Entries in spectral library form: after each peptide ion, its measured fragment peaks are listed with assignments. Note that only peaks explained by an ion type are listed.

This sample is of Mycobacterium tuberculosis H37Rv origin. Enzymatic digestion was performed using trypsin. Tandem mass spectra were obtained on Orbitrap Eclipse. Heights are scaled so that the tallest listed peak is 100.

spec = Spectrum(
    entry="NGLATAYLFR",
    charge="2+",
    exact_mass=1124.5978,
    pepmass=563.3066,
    mz=[120.081, 136.076, 172.072, 175.120, 242.150, 268.131, 285.157, 598.339, 669.371, 770.422, 841.458],
    intensity=[68, 29, 21, 40, 14, 12, 31, 17, 19, 49, 100],
    ann=["imm. F", "imm. Y", "b2+", "y1+", "internal GLA", "b3-NH3+", "b3+", "y4+", "y5+", "y6+", "y7+"]
)
Posterior probability: 0.99

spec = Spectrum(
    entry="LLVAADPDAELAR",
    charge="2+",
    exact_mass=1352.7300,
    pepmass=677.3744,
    mz=[175.118, 199.180, 227.175, 326.244, 357.176, 386.203, 771.400, 886.429, 957.465, 1028.500, 1127.568],
    intensity=[11, 40, 44, 12, 8, 9, 100, 26, 29, 45, 22],
    ann=["y1+", "a2+", "b2+", "b3+", "internal VAAD", "y7++", "y7+", "y8+", "y9+", "y10+", "y11+"]
)
Posterior probability: 0.99